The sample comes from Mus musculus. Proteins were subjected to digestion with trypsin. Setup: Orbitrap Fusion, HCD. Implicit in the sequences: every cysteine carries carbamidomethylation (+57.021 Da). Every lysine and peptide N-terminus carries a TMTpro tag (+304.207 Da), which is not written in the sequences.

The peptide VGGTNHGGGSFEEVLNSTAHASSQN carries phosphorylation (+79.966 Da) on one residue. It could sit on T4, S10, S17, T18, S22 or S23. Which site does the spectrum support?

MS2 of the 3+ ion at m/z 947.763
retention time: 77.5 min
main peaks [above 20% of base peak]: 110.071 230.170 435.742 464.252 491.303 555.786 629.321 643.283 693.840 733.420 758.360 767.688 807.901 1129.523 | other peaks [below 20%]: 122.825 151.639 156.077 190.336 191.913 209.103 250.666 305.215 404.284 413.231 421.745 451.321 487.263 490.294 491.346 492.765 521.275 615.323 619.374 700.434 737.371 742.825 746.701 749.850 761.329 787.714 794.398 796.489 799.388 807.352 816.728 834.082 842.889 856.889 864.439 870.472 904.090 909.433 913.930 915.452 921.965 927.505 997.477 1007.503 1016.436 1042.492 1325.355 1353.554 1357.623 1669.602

Localized to S10: VGGTNHGGGS[+79.9663]FEEVLNSTAHASSQN. Looking at b6++ at 435.742, b7++ at 464.252 and b5 at 733.420, the match is with S10, not with T4. The site that agrees with b13++ at 807.352, b14++ at 856.889 and y11 at 1129.523 is S10 and not S17. The site that agrees with b13++ at 807.352, b14++ at 856.889 and y11 at 1129.523 is S10 and not T18.

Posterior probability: 99%
Identified fragments:
110.071 immonium H
758.360 b13-H3PO4++
555.786 b10-H3PO4++
733.420 b5
807.901 b14-H3PO4++
464.252 b7++
693.840 b12-H3PO4++
643.283 y6
629.321 b11-H3PO4++
435.742 b6++
1129.523 y11
807.352 b13++
404.284 b1
305.215 intact tag
209.103 internal-AH
870.472 b6
856.889 b14++
864.439 b15-H3PO4++
619.374 b4
1016.436 y10
492.765 b8++
521.275 b9++
927.505 b7
1357.623 y13
742.825 b12++